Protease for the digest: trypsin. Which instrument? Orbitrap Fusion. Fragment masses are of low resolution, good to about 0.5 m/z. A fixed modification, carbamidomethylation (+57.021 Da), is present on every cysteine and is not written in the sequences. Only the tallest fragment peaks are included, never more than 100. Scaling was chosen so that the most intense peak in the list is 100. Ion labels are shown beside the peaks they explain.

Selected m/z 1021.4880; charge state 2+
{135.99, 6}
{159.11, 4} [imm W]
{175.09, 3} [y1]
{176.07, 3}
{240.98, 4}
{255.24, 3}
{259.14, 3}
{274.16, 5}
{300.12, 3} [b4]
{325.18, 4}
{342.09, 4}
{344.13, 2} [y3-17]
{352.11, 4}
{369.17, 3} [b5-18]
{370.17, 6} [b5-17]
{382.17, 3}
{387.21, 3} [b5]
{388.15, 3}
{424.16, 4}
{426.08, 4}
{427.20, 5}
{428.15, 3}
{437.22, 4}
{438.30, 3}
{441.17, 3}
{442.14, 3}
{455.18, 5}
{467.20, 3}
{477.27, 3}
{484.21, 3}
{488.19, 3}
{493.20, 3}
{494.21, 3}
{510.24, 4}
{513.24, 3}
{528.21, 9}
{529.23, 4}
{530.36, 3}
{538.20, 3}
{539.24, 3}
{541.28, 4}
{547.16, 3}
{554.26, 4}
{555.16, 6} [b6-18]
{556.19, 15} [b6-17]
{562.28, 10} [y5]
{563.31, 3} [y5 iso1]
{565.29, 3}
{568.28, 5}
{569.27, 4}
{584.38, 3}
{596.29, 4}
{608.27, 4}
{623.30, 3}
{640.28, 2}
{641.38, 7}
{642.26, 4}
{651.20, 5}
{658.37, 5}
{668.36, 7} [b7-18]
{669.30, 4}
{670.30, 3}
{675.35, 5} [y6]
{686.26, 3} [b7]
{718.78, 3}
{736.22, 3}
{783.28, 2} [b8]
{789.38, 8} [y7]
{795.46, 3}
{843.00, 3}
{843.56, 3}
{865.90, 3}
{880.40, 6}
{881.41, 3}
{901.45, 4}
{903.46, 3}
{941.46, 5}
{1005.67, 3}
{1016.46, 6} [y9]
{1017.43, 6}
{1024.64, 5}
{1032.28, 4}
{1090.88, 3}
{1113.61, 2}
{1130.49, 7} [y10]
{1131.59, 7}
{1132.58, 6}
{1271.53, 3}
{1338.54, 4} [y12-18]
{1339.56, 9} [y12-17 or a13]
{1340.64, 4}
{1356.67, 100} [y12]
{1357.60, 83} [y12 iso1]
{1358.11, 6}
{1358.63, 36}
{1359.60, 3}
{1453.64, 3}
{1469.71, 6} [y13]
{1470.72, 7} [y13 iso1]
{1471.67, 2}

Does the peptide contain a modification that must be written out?
No.

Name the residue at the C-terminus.
The residue is arginine (R).

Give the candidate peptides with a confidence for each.
GAGNSWIPENNINISNGER (prob. 0.99)

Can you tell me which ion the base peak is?
The peak at m/z 1356.67 is the ion y12, which here means the last 12 residues (PENNINISNGER), charge 1+.